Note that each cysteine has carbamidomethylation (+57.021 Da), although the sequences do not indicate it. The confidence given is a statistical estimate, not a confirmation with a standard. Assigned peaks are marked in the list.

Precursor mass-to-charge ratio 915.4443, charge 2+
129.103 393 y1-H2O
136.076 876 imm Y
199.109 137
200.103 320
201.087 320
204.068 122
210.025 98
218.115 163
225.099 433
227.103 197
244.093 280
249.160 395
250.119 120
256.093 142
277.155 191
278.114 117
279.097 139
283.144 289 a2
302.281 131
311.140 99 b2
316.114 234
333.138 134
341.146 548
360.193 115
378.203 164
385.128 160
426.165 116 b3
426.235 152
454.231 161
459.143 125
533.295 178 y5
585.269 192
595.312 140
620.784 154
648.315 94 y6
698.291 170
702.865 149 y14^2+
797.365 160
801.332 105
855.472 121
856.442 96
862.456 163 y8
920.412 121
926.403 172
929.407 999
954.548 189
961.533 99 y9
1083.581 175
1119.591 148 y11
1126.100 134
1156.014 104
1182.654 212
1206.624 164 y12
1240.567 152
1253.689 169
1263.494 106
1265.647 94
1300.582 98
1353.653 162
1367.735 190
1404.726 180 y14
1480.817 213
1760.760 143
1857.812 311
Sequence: FYDPTSGTVTLDGTDIK, probability 0.99
Calculated monoisotopic mass: 1828.8731 Da; Error: +0.5 ppm; Measured neutral mass: 1828.874 Da; Stretches of unproven order: F1-Y2, P4-T5, G7-T8, T10-L11, G13-K17
Another precursor seems to contribute: LYTLVQHVEVANIKGLQTENYDQA [z=3] - y2 218.115, b2 277.155, y3 333.138, b3 378.203, b7 855.472, b8 954.548, b9 1083.581, b10 1182.654, b11 1253.689, b12 1367.735, b13 1480.817

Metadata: Sample species: Ectocarpus siliculosus. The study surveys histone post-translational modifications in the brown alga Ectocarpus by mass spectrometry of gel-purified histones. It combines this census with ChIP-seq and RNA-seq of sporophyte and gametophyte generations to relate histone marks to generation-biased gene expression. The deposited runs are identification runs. Conditions of this sample: strain: Ec32; material: histones from isolated nuclei; extract: acid-extracted histones, SDS-PAGE gel band, protease digest. The protease here was trypsin. Recorded with HCD fragmentation (instrument: Q Exactive HF-X).